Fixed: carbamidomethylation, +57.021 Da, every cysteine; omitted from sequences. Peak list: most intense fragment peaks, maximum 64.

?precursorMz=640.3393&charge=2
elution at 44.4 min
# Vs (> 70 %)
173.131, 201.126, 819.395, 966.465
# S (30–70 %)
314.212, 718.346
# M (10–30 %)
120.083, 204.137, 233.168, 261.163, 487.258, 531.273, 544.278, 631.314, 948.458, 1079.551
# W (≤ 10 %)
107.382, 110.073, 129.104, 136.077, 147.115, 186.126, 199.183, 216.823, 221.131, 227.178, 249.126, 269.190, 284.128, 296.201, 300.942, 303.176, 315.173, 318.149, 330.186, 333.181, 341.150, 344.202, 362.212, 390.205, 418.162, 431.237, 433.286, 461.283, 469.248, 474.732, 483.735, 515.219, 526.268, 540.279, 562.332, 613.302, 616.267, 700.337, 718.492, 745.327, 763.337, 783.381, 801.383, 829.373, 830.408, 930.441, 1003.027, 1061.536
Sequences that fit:
  SLIFTSSGPGEGK	0.99
Modified residues: none
Elemental formula: C56H90N14O20
Calculated mass: 1278.6456 Da
Explained intensity: 92%
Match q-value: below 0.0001
Residues whose order the peaks leave open: S1-L2
Marked peaks: 147.115 y1, 204.137 y2, 333.181 y3, 390.205 y4, 487.258 y5, 544.278 y6, 631.314 y7, 718.346 y8, 819.395 y9, 966.465 y10, 483.735 y10++, 1079.551 y11, 540.279 y11++, 201.126 b2, 314.212 b3, 461.283 b4, 562.332 b5, 129.104 y1-H2O, 186.126 y2-H2O, 315.173 y3-H2O, 469.248 y5-H2O, 526.268 y6-H2O, 613.302 y7-H2O, 700.337 y8-H2O, 801.383 y9-H2O, 948.458 y10-H2O, 474.732 y10-H2O++, 1061.536 y11-H2O, 531.273 y11-H2O++, 296.201 b3-H2O, 173.131 a2, 433.286 a4, 199.183 int. LI-CO, 221.131 int. FT-CO, 227.178 int. LI, 233.168 int. IF-CO, 249.126 int. FT, 261.163 int. IF, 284.128 int. PGE, 341.150 int. GPGE, 344.202 int. IFT-H2O, 362.212 int. IFT, 120.083 imm(F)

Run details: Cleaved with trypsin. Fragmentation: HCD; instrument: Q Exactive HF-X.